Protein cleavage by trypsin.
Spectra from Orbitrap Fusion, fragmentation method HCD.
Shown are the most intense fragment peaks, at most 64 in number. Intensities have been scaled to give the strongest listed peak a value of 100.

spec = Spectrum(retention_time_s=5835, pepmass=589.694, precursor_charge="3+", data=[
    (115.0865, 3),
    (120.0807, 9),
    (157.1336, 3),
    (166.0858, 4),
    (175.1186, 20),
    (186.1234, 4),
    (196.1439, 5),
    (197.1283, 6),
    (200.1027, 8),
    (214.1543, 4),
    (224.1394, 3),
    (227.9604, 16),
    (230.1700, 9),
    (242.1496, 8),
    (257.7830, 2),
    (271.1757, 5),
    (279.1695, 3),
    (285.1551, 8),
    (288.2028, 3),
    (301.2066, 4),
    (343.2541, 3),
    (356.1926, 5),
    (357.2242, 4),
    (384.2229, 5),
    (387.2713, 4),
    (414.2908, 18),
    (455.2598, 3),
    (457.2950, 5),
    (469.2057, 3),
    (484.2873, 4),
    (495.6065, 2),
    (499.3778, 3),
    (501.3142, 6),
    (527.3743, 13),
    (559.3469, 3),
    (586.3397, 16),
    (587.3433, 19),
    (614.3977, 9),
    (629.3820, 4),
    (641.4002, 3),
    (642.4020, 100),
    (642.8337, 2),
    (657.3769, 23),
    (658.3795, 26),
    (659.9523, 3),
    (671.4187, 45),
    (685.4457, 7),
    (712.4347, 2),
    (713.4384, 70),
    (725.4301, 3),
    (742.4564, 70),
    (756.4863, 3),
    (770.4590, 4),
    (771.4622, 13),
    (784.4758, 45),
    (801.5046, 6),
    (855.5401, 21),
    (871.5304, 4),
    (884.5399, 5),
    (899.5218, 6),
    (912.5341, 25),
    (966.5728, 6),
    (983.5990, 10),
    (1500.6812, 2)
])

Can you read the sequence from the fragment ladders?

Precursor m/z = 589.694, charge = 3+, neutral mass = 1766.060 Da.

y series read C-terminus first; origin at water plus a proton (19.018):
y1 175.1186: +156.1008 = R
y2 288.2028: +113.0842 = L/I
y3 387.2713: +99.0685 = V
y4 501.3142: +114.0429 = N
y5 614.3977: +113.0835 = L/I
y6 671.4187: +57.0210 = G
y7 742.4564: +71.0377 = A
y8 855.5401: +113.0837 = L/I
y9 983.5990: +128.0589 = Q
Whole peptide (MH+) minus the last y ion: 783.47 = a stretch that the mass alone does not identify

Reading the b ions from the N-terminus, with a proton (1.007) as the start:
b1 301.2066: +300.1993 = A with the terminal +229.16
b2 414.2908: +113.0842 = L/I
b3 527.3743: +113.0835 = L/I
b4 642.4020: +115.0277 = D
b5 713.4384: +71.0364 = A
b6 784.4758: +71.0374 = A
b7 912.5341: +128.0583 = Q

The match is the peptide (tmt)-ALLDAAQIAGLNVLR. Its calculated mass is 1766.062 Da. The mass differences alone cannot distinguish L from I.

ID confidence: 99%
Assignments:
mz,ion
175.1186,y_1
200.1027,int AQ
214.1543,int QI-CO
230.1700,cleaved tag
242.1496,int QI
271.1757,y_2-NH3
285.1551,int GLN
288.2028,y_2
301.2066,b_1
356.1926,int AGLN
384.2229,int AAQI
387.2713,y_3
414.2908,b_2
484.2873,y_4-NH3
499.3778,a_3
501.3142,y_4
527.3743,b_3
614.3977,y_5
642.4020,b_4
671.4187,y_6
685.4457,a_5
713.4384,b_5
725.4301,y_7-NH3
742.4564,y_7
756.4863,a_6
784.4758,b_6
855.5401,y_8
884.5399,a_7
912.5341,b_7
966.5728,y_9-NH3
983.5990,y_9